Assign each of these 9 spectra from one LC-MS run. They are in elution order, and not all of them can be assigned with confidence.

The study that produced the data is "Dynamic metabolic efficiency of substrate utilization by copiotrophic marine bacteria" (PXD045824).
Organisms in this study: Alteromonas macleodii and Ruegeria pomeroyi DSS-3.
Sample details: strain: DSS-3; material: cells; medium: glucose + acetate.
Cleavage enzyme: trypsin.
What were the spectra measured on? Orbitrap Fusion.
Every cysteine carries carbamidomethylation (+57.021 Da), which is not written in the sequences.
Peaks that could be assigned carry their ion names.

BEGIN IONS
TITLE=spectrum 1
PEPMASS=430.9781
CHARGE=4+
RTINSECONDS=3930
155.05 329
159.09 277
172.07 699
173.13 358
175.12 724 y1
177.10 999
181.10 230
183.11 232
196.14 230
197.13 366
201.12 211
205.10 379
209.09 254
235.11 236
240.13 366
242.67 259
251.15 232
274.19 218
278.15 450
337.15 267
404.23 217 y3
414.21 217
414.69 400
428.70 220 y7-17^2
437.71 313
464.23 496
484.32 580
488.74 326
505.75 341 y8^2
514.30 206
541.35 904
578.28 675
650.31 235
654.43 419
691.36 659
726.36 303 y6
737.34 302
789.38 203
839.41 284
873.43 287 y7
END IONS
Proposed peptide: QLLEAGVHFGHQTQR 0.90
Calculated monoisotopic mass: 1719.8805 Da
Residues whose order the peaks leave open: Q1-V7, G10-Q12, T13-Q14

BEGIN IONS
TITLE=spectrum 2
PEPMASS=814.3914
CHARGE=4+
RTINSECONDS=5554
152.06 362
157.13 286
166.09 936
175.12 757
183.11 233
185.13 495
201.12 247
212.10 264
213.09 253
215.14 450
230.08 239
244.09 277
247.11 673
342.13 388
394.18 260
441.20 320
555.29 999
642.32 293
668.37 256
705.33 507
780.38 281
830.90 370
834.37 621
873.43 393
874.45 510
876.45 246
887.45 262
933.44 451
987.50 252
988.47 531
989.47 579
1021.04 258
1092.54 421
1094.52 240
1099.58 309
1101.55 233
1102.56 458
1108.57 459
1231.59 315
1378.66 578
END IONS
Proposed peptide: no confident match

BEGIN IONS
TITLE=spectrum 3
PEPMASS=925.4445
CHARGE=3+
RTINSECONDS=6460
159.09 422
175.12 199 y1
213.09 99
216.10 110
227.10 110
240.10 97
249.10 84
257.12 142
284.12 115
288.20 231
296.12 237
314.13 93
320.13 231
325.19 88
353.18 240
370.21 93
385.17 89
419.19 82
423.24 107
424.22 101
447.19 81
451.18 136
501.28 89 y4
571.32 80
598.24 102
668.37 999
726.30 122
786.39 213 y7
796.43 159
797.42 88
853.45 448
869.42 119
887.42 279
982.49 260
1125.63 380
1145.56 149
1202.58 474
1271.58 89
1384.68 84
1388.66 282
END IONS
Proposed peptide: NM(ox)ITGAAQM(ox)DGAILVVNAADGPMPQTR 0.55

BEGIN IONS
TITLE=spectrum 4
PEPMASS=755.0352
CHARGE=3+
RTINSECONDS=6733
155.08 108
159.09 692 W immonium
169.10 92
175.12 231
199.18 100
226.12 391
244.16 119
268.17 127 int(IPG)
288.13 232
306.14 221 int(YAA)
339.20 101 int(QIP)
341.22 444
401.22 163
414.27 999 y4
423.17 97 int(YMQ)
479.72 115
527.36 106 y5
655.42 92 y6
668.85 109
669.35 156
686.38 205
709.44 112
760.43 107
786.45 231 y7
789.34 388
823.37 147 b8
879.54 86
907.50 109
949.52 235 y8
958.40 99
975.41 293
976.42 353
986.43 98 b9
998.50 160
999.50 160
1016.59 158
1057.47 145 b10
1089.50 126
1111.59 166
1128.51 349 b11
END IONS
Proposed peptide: VGAQHSQDYAAWYMQIPGLK 0.90
Calculated monoisotopic mass: 2262.0892 Da
Residues whose order the peaks leave open: V1-D8, P17-K20

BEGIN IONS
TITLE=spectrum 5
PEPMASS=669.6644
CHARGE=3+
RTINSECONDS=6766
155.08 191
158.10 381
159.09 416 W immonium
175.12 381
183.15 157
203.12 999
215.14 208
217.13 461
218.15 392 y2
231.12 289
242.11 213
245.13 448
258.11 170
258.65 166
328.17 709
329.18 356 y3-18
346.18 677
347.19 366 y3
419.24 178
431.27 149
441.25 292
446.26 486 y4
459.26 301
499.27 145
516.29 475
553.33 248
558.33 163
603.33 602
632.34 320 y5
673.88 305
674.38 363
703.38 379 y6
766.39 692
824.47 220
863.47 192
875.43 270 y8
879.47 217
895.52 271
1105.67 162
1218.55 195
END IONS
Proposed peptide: M(ox)VPFSIVNGGNGDAWVEAK 0.90
Calculated monoisotopic mass: 2005.9568 Da
Residues whose order the peaks leave open: M1-N11, G12-D13, A18-K19

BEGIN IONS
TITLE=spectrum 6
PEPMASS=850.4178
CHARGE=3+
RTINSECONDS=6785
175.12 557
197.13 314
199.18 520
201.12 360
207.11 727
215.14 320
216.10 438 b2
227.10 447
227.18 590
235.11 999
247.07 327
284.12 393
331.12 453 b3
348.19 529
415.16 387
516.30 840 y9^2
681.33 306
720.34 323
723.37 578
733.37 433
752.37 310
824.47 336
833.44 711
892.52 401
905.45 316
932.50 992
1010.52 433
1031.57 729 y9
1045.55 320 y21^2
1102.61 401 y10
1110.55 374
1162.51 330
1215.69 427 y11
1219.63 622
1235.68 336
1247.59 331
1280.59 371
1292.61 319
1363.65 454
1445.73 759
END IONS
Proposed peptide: TNDEAGDGTTTATVLAQAIVREGMK 0.90
Calculated monoisotopic mass: 2548.2439 Da
Residues whose order the peaks leave open: T1-N2, A5-V14, Q17-K25

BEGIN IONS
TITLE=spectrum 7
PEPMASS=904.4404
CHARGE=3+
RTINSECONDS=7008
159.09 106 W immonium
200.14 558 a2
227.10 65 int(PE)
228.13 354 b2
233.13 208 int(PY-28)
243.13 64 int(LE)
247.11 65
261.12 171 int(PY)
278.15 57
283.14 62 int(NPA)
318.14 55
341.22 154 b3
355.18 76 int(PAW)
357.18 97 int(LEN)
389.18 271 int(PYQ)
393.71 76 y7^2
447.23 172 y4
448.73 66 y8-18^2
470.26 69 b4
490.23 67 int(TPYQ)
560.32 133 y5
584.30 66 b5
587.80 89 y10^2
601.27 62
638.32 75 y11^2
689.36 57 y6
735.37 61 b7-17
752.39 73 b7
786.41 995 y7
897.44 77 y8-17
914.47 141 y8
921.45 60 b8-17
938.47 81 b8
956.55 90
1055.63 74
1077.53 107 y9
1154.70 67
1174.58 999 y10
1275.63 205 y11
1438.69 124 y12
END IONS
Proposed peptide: NILENPAWYTAYTPYQPEISQGR 0.99
Calculated monoisotopic mass: 2710.3027 Da
Residues whose order the peaks leave open: N1-I2, P6-A7, Y9-A11, S20-R23

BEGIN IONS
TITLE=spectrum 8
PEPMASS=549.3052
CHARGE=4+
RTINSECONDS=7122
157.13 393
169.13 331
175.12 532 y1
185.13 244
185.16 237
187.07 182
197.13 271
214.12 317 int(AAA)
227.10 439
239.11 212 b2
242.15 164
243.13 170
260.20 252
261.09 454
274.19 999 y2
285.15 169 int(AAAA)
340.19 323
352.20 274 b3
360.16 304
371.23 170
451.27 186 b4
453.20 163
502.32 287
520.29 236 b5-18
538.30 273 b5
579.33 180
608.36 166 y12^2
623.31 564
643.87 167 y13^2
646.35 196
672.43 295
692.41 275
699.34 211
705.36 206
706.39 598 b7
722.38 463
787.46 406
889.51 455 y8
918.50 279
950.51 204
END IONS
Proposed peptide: THLVSPAMAAAAALTGKLTDVR 0.90
Calculated monoisotopic mass: 2193.1940 Da
Residues whose order the peaks leave open: T1-H2, P6-A7, M8-A9, A11-L14, T15-D20
Likely interfering peptide: MEVPEIYDGIIEIK [z=3] - y2 260.20, b2 261.09, b3 360.16, y4 502.32, y6 672.43, b6 699.34, y7 787.46

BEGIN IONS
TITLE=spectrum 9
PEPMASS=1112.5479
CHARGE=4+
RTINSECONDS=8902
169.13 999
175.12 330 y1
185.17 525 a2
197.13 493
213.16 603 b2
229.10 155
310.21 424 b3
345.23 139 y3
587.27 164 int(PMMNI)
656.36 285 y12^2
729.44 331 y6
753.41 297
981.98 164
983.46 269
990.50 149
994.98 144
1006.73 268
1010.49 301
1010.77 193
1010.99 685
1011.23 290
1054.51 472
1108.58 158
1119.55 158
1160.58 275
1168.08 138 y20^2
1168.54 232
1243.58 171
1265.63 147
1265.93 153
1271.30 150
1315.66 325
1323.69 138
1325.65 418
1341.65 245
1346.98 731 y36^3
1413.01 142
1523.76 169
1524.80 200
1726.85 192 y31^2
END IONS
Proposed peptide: VLPVPMMNIINGGEHADNPIDIQEFM(ox)IMPVAAEDIRDAVR 0.25; else VLPVPMMNIINGGEHADNPIDIQEFMIM(ox)PVAAEDIRDAVR 0.25
The peaks do not settle the modification site.